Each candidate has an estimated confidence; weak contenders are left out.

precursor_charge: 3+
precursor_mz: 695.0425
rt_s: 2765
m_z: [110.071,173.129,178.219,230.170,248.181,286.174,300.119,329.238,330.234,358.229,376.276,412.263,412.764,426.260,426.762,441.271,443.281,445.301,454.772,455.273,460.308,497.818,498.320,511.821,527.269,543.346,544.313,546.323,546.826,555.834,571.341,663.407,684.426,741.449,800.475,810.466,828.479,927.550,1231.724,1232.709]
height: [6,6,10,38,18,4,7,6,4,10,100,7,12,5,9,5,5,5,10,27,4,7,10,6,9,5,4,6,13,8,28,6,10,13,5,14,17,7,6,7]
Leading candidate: (tmt)-VNQIGSVTESLQAC(triox)K(tmt) [weak, 45%]; or (tmt)-VNQIGSVTESIQAC(triox)K(tmt) [weak, 45%]
Neutral mass: 2082.106 Da
Fragment matches (first sequence): y1 at 376.276 | y2 at 527.269 | b1 at 329.238 | b2 at 443.281 | b3 at 571.341 | b4 at 684.426 | b5 at 741.449 | b6 at 828.479 | b7 at 927.550 | b2-NH3 at 426.260 | b6-H2O at 810.466 | a3 at 543.346 | tag ion at 230.170

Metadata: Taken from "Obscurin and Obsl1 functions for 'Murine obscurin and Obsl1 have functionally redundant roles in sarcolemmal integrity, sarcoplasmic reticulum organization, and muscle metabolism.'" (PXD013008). The sample was obtained from Mus musculus. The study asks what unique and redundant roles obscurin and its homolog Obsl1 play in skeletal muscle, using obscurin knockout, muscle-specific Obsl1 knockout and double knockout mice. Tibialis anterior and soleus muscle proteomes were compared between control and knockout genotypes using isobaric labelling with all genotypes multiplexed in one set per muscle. Sample details: run type: fraction series; material: soleus muscle. Proteins were proteolysed with trypsin. Peptides were fragmented with HCD and the spectra were recorded on LTQ Orbitrap Elite.